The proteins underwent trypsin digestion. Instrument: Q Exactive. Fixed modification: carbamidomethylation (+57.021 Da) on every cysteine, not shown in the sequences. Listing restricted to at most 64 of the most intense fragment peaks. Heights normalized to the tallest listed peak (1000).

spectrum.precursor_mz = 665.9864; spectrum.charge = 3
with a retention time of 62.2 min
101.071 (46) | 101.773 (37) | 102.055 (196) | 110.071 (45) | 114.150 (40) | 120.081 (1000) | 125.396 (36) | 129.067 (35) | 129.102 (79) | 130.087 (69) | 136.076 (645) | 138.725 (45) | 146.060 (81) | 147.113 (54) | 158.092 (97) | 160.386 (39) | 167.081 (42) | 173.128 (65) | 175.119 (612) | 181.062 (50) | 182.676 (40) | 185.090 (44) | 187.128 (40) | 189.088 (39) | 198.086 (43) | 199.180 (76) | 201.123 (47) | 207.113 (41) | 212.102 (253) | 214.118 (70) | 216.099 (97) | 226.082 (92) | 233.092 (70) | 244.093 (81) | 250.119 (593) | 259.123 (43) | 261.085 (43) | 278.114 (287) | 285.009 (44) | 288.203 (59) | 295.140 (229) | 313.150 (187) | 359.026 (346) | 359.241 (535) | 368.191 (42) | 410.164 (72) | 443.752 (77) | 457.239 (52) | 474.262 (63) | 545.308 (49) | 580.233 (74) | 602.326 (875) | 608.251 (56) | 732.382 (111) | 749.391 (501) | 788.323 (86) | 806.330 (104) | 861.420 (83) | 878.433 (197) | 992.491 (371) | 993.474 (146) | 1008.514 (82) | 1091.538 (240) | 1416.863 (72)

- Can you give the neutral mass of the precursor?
  Taking the proton mass 1.00728 off the m/z and then multiplying by 3 gives 1994.937 Da.

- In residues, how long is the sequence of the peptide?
  The peptide has 18 residues.

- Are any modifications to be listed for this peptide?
  Negative.

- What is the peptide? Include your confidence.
  * NYTDPNTVVNEFGADALR (prob. 0.99)

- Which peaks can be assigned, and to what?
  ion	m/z
y1	175.119
y2	288.203
y3	359.241
y4	474.262
y5	545.308
y6	602.326
y7	749.391
y8	878.433
y9	992.491
y10	1091.538
b2	278.114
b7	806.330
y1-NH3	158.092
y4-NH3	457.239
y8-NH3	861.420
b2-NH3	261.085
b7-H2O	788.323
a2	250.119
int GA-CO	101.071
int GA	129.067
int TV-CO	173.128
int NT-H2O	198.086
int TV	201.123
int PN	212.102
int VN	214.118
int NT	216.099
int NE-H2O	226.082
int NE	244.093
int PNT-H2O	295.140
int PNT	313.150
immonium E	102.055
immonium F	120.081
immonium Y	136.076

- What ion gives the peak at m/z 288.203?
  Ion y2 is the peak at m/z 288.203: the last 2 residues (LR), charge 1+.

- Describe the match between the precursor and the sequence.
  That is an error of +2.0 ppm, since the calculated m/z is 665.9851.

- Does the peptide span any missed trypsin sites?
  No missed sites.

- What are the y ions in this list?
  y1, y2, y3, y4, y5, y6, y7, y8, y9 and y10.